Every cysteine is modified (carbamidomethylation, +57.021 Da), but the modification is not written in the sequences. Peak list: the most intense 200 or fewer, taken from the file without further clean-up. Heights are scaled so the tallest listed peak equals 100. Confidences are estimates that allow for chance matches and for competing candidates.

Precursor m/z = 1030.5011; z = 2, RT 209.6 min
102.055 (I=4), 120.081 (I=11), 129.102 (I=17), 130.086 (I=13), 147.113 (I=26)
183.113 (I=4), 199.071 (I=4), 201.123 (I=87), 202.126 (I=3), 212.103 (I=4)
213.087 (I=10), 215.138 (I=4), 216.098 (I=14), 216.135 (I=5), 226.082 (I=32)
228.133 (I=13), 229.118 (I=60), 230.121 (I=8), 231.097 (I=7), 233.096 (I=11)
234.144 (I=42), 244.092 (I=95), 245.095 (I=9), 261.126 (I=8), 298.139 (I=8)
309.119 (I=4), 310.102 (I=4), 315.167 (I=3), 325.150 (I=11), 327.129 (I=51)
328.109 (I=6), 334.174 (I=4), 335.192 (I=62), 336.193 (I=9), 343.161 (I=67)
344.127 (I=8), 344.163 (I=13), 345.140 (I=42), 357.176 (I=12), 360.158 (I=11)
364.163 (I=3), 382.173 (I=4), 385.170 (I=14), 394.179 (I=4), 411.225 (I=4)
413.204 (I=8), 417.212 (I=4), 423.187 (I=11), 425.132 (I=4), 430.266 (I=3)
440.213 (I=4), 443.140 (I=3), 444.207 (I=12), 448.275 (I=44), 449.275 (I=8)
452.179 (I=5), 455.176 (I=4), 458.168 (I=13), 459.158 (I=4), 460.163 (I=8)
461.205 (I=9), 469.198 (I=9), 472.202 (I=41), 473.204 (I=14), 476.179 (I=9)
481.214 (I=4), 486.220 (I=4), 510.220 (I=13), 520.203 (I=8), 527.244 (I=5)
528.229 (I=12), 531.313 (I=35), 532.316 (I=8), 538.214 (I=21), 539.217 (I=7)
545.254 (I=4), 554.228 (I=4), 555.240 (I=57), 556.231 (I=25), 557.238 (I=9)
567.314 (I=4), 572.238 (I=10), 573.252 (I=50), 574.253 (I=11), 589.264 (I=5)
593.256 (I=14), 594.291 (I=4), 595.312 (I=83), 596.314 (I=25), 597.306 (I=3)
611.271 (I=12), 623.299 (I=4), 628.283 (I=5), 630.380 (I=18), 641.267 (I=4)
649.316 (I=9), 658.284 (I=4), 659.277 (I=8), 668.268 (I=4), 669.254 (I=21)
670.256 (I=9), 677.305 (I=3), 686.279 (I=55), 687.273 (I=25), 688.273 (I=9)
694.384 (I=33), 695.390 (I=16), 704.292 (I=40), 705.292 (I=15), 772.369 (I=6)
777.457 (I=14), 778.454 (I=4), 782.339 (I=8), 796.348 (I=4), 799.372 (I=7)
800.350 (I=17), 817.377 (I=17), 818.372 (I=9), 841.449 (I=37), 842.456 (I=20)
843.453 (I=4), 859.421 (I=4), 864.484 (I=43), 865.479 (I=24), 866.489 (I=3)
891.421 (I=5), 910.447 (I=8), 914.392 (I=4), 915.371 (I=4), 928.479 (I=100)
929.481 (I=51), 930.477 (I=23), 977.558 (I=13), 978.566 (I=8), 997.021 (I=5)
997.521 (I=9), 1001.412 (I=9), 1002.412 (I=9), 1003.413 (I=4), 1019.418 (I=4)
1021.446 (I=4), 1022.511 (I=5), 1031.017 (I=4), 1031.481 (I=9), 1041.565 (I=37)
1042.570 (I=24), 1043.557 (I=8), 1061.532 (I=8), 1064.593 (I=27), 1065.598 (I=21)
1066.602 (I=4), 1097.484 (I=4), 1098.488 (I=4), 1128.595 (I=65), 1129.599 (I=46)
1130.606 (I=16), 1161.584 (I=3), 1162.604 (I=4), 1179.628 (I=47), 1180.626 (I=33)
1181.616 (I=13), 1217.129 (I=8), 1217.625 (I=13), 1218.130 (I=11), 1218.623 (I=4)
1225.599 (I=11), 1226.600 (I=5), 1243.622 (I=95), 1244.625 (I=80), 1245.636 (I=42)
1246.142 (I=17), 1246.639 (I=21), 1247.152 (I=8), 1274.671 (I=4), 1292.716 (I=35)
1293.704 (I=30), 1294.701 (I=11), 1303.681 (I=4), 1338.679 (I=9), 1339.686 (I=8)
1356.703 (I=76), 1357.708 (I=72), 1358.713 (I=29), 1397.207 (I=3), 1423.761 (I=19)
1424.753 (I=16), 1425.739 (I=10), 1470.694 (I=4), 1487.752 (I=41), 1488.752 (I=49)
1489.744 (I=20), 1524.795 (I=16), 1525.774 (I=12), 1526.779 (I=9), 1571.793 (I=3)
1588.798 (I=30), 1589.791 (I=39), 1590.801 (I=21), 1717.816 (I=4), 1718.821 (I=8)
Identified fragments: 928.48 = y_8, 244.09 = internal NE, 1243.62 = y_11, 201.12 = a_2, 595.31 = y_5, 1244.63 = y_11 isotope, 1356.70 = y_12, 1357.71 = y_12 isotope, 343.16 = b_3, 1128.60 = y_10, 335.19 = y_3, 229.12 = b_2, 555.24 = b_5-H2O, 686.28 = b_6-H2O, 327.13 = internal NET-H2O, 929.48 = y_8 isotope, 573.25 = b_5, 1488.75 = y_13 isotope, 1179.63 = y_11-CH4SO, 1129.60 = y_10 isotope, 448.28 = y_4, 864.48 = y_8-CH4SO, 234.14 = y_2, 345.14 = internal NET, 1245.64 = y_11 2nd isotope, 1487.75 = y_13, 472.20 = b_4, 704.29 = b_6, 1589.79 = y_14 isotope, 1041.57 = y_9, 841.45 = y_7, 1292.72 = y_12-CH4SO, 531.31 = y_5-CH4SO, 694.38 = y_6, 1180.63 = y_11-CH4SO isotope, 226.08 = internal NE-H2O, 1588.80 = y_14, 1358.71 = y_12 2nd isotope, 1064.59 = y_10-CH4SO, 147.11 = y_1, 596.31 = y_5 isotope, 865.48 = y_8-CH4SO isotope, 1042.57 = y_9 isotope, 930.48 = y_8 2nd isotope, 1246.64 = y_11 3rd isotope, 1065.60 = y_10-CH4SO isotope, 1590.80 = y_14 2nd isotope, 1489.74 = y_13 2nd isotope, 842.46 = y_7 isotope, 630.38 = y_6-CH4SO, 129.10 = y_1-H2O, 800.35 = b_7-NH3, 817.38 = b_7, 695.39 = y_6 isotope, 1130.61 = y_10 2nd isotope, 1524.80 = y_14-CH4SO, 705.29 = b_6 isotope, 216.10 = internal NE-CO, 473.20 = b_4 isotope, 344.16 = b_3 isotope, 130.09 = y_1-NH3, 228.13 = internal LN, 444.21 = a_4, 357.18 = internal LNE, 120.08 = imm F, 233.10 = internal TM, 360.16 = internal MLD, 325.15 = b_3-H2O, 574.25 = b_5 isotope, 213.09 = internal ET-H2O, 245.10 = internal NE isotope, 461.21 = internal TMLD, 476.18 = internal NETM, 336.19 = y_3 isotope, 532.32 = y_5-CH4SO isotope, 230.12 = b_2 isotope, 449.28 = y_4 isotope, 261.13 = internal M(ox)L, 231.10 = internal ET, 799.37 = b_7-H2O, 216.14 = y_2-H2O, 1066.60 = y_10-CH4SO 2nd isotope, 215.14 = internal LT, 455.18 = b_4-NH3, 915.37 = b_8-NH3, 102.06 = imm E, 914.39 = b_8-H2O, 859.42 = y_15++, 334.17 = internal SFV, 545.25 = a_5, 481.21 = internal SFVM(ox), 394.18 = internal FVM(ox), 843.45 = y_7 2nd isotope, 430.27 = y_4-H2O, 315.17 = a_3, 202.13 = a_2 isotope, 866.49 = y_8-CH4SO 2nd isotope
First choice: DLNETMLDSLSFVM(ox)LTSK
Confidence: 0.99
Other candidates: none close
Modifications: oxidation on M14
Elemental formula: C88H146N20O32S2
Theoretical neutral mass: 2058.9853 Da
Backbone bonds with an ion: 16 of 17
Source protein: 7-alpha-hydroxycholest-4-en-3-one 12-alpha-hydroxylase (CYP8B1, Q9UNU6)
Protein positions: 138-155
Precursor neutral mass: 2058.988 Da

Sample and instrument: Derived from Homo sapiens. Sample conditions: method: Q Exactive, LC-MS/MS. Enzyme: trypsin. MS/MS fragmentation: HCD.